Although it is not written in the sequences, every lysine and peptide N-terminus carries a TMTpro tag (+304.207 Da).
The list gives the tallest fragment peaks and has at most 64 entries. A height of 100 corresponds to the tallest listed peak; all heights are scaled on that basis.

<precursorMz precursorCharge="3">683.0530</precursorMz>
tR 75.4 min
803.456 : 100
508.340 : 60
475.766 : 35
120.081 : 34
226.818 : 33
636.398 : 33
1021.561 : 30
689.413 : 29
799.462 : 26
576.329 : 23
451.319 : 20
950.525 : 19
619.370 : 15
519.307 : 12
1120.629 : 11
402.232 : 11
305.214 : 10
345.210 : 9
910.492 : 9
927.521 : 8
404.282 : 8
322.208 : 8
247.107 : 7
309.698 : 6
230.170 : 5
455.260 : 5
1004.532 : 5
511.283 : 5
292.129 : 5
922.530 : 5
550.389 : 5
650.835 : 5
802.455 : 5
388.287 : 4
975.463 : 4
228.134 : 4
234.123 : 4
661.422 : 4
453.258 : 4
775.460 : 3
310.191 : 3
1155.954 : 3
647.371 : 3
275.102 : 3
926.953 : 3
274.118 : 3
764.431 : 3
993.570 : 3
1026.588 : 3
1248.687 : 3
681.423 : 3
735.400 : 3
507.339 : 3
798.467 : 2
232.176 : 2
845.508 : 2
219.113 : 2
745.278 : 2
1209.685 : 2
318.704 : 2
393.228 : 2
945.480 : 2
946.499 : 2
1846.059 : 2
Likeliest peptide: VDGLNFAVQYQGK
Est. probability: 0.99
Modifications: only the fixed ones
Molecular formula: C81[13C]14H149N19[15N]4O26
Precursor mass error: -1.1 ppm
Matched intensity: 71%
Fragment ions:
803.456 : 100 = b5
508.340 : 60 = y2
475.766 : 35 = unknown
120.081 : 34 = imm F
226.818 : 33 = unknown
636.398 : 33 = y3
1021.561 : 30 = b7
689.413 : 29 = b4
799.462 : 26 = y4
576.329 : 23 = b3
451.319 : 20 = y1
950.525 : 19 = b6
619.370 : 15 = y3-NH3
519.307 : 12 = b2
1120.629 : 11 = b8
402.232 : 11 = unknown
305.214 : 10 = whole tag
345.210 : 9 = unknown
910.492 : 9 = y5-NH3
927.521 : 8 = y5
404.282 : 8 = b1
322.208 : 8 = unknown
247.107 : 7 = unknown
309.698 : 6 = unknown
230.170 : 5 = unknown
455.260 : 5 = unknown
1004.532 : 5 = b7-NH3
511.283 : 5 = unknown
292.129 : 5 = QY internal
922.530 : 5 = a6
550.389 : 5 = unknown
650.835 : 5 = unknown
802.455 : 5 = unknown
388.287 : 4 = unknown
975.463 : 4 = unknown
228.134 : 4 = LN internal
234.123 : 4 = unknown
661.422 : 4 = a4
453.258 : 4 = unknown
775.460 : 3 = a5
310.191 : 3 = y3-NH3 2+
1155.954 : 3 = unknown
647.371 : 3 = unknown
275.102 : 3 = unknown
926.953 : 3 = unknown
274.118 : 3 = unknown
764.431 : 3 = unknown
993.570 : 3 = a7
1026.588 : 3 = y6
1248.687 : 3 = b9
681.423 : 3 = unknown
735.400 : 3 = unknown
507.339 : 3 = unknown
798.467 : 2 = unknown
232.176 : 2 = unknown
845.508 : 2 = unknown
219.113 : 2 = FA internal
745.278 : 2 = unknown
1209.685 : 2 = unknown
318.704 : 2 = y3 2+
393.228 : 2 = unknown
945.480 : 2 = unknown
946.499 : 2 = unknown
1846.059 : 2 = unknown

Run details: The sample was digested using trypsin. The spectra were recorded on Orbitrap Fusion Lumos.